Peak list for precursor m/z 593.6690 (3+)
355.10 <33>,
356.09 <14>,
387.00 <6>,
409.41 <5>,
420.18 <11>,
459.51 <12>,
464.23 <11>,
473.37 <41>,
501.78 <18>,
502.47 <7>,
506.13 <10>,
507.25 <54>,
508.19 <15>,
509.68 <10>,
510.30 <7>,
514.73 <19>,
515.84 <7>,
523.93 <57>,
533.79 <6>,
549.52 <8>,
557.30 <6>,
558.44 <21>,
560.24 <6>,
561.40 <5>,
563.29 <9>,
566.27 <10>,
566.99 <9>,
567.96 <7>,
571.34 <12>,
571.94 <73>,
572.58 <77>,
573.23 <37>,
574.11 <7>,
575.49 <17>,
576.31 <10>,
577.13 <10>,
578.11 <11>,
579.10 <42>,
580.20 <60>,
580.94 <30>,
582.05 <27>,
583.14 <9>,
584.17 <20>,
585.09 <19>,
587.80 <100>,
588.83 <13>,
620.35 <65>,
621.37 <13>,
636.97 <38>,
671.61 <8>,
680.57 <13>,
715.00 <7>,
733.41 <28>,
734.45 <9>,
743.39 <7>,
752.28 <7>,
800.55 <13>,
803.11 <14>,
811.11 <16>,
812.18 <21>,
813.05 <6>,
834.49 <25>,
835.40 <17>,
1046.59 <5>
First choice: [TMT6plex]-RATTGTQTLLSSGTR, confident
Modifications: a TMT 6/10/11-plex tag on the N-terminus
Monoisotopic mass: 1777.9849 Da
Bond coverage: 8 of 14
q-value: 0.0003
Source protein: SURP and G-patch domain-containing protein 2 (SUGP2, Q8IX01)
Observed mass: 1777.985 Da
Residues whose order the peaks leave open: R1-T3, T4-Q7, S12-G13
Annotation: {"y4": 420.18, "b7-18(2+)": 464.23, "b7(2+)": 473.37, "y5": 507.25, "y5 M+1": 508.19, "b8(2+)": 523.93, "b3": 558.44, "b9-18(2+)": 571.34, "b9(2+)": 580.20, "precursor-18(3+)": 587.80, "y6": 620.35, "y6 M+1": 621.37, "b10(2+)": 636.97, "b11-18(2+)": 671.61, "b11(2+)": 680.57, "b12-18(2+)": 715.00, "y7": 733.41, "y7 M+1": 734.45, "b13-18(2+)": 743.39, "b13(2+)": 752.28, "b14(2+)": 803.11, "y8": 834.49, "y8 M+1": 835.40, "b8": 1046.59}

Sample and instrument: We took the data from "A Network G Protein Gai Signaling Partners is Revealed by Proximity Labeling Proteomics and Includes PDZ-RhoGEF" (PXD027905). Taxon: Homo sapiens. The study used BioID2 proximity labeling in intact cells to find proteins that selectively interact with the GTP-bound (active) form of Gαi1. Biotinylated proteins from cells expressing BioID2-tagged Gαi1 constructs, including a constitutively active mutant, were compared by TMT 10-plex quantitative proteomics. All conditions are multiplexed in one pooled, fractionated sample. Protease for the digest: trypsin. The fragmentation method was CID, and the measurements were made on Orbitrap Fusion. MS2 resolution: low (0.5 m/z tolerance).